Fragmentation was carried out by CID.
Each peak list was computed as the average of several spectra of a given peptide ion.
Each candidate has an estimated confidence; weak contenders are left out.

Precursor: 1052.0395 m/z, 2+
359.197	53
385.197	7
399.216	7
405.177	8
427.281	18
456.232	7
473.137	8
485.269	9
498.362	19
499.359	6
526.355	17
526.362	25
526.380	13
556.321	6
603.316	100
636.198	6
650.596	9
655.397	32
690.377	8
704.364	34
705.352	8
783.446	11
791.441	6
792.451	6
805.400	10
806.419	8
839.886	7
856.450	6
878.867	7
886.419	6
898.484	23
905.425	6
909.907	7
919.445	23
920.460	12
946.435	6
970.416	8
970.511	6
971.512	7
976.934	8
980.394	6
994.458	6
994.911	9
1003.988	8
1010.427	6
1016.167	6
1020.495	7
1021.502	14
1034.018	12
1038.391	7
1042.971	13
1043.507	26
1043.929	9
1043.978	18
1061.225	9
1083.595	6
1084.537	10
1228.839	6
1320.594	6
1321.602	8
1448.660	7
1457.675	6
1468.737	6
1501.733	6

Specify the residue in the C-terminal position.
Arginine (R).

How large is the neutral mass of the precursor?
Taking the proton mass 1.00728 off the m/z and then multiplying by 2 gives 2102.064 Da.

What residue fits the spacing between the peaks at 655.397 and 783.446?
The difference is 128.049, which corresponds to glutamine (Q), residue mass 128.059.

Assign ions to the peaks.
y3 +PSR (359.197); y5 +PF (603.316); y6 +T (704.364); y7 +T (805.400); y8 +N (919.445); y9 +T (1020.495); y12 +DAN (1320.594); y13 +Q (1448.660); b4 (427.281); b5 +V (526.362); b6 +E (655.397); b7 +Q (783.446); b8 +D (898.484); y16-H2O(2+) (886.419); a5 (498.362); p-NH3(2+) (1043.507); a5 iso1 (499.359); y8 iso1 (920.460); y12 iso1 (1321.602)

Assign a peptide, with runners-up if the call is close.
LVTLVEQDANTNTTPFPSR
Probability correct: 0.99
Competing matches: none close

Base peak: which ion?
Identity of m/z 603.316: y5 - the last 5 residues (PFPSR), charge 1+.

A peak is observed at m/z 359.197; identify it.
That peak, m/z 359.197, is y3: the last 3 residues (PSR), charge 1+.

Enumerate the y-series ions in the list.
y3, y5, y6, y7, y8, y9, y12 and y13.

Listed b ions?
b4, b5, b6, b7 and b8.